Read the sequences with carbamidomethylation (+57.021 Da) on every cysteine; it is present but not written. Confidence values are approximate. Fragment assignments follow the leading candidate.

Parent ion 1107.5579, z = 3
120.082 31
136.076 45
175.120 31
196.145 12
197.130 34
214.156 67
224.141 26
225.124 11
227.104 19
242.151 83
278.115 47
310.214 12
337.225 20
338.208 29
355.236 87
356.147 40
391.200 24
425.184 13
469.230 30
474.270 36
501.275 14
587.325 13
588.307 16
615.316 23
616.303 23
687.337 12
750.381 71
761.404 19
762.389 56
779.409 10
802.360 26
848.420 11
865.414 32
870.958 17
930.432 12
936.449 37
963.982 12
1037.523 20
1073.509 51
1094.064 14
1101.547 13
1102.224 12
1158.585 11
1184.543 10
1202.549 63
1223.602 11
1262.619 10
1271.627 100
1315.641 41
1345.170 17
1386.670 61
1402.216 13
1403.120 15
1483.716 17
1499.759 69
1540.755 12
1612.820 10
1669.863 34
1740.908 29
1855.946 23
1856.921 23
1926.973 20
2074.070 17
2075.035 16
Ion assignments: 120.082 imm. F; 136.076 imm. Y; 175.120 y1; 214.156 a2; 224.141 b2-H2O; 225.124 b2-NH3; 227.104 PE internal; 242.151 b2; 278.115 YN internal; 337.225 b3-H2O; 338.208 b3-NH3; 355.236 b3; 356.147 PEE internal; 391.200 IYN internal; 425.184 YNF internal; 469.230 PEEL internal; 474.270 y4; 501.275 b4-NH3; 615.316 b5-NH3; 616.303 PEELF internal; 687.337 PEELFA internal; 750.381 y6; 761.404 b6-H2O; 762.389 b6-NH3; 779.409 b6; 865.414 y7; 870.958 y16^2; 936.449 y8; 963.982 y18^2; 1037.523 y19^2; 1073.509 y9; 1094.064 y20^2; 1101.547 precursor-H2O^3; 1158.585 y21^2; 1184.543 y10-H2O; 1202.549 y10; 1262.619 y23-H2O^2; 1271.627 y23^2; 1315.641 y11; 1345.170 y24^2; 1386.670 y12; 1483.716 y26^2; 1499.759 y13; 1669.863 y15; 1740.908 y16; 1855.946 y17; 1926.973 y18
Sequence: QLIYNFPEELFADAGILAIEHADFEGIER (confidence 0.99)
Modified residues: none
Chemical formula: C153H226N36O47
Calculated monoisotopic mass: 3319.6401 Da
Error: +3.5 ppm
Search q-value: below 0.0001
Species: Arabidopsis thaliana

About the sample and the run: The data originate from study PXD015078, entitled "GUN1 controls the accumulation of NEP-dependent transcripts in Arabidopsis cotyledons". The biological source of the sample is Arabidopsis thaliana. Digestion: trypsin. The mass spectrometer used for acquisition was Q Exactive.